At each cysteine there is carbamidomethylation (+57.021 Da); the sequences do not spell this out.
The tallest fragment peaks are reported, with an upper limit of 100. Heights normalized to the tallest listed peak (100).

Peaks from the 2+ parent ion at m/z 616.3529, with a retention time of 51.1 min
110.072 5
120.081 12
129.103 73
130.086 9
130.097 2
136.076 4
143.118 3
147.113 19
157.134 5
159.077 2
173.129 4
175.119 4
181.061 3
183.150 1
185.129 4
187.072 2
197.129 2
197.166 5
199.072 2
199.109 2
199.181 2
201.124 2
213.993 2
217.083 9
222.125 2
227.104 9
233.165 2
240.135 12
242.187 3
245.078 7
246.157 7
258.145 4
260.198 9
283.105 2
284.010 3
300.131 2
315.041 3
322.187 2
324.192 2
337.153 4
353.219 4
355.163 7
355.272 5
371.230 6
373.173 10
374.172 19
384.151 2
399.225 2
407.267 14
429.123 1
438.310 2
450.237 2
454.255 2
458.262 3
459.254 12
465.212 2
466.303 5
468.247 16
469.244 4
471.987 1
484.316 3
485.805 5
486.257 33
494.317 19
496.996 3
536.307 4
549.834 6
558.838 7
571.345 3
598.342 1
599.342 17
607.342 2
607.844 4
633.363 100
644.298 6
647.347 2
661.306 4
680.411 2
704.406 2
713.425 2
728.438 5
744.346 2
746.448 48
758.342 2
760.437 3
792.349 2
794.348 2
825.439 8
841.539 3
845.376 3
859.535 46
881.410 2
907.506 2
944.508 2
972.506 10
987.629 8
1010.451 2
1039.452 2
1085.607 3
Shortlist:
* DQ(deam)KLIPEFIK	0.99
PTMs: deamidation on Q2; Intensity explained: 76%; From protein: Raftlin (RFTN1, Q14699); Protein's organism: Homo sapiens; Order not shown by the fragments: none
Ion assignments: 120.081: immonium F, 129.103: y1-H2O, 130.086: y1-NH3, 147.113: y1, 199.109: PE-CO internal, 217.083: a2, 227.104: PE internal, 242.187: y2-H2O, 245.078: b2, 258.145: Q(deam)K internal, 260.198: y2, 355.163: b3-H2O, 355.272: KLI internal, 371.230: Q(deam)KL internal, 373.173: b3, 374.172: PEF internal, 407.267: y3, 458.262: a4, 468.247: b4-H2O, 484.316: Q(deam)KLI internal, 485.805: y8-NH3++, 486.257: b4, 494.317: y8++, 536.307: y4, 549.834: y9-H2O++, 558.838: y9++, 571.345: a5, 599.342: b5, 607.342: prec-H2O++, 607.844: prec-NH3++, 633.363: y5, 728.438: y6-H2O, 746.448: y6, 825.439: b7, 859.535: y7, 944.508: a8, 972.506: b8, 987.629: y8

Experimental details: The specimen is from Homo sapiens. Ion dissociation was performed by HCD.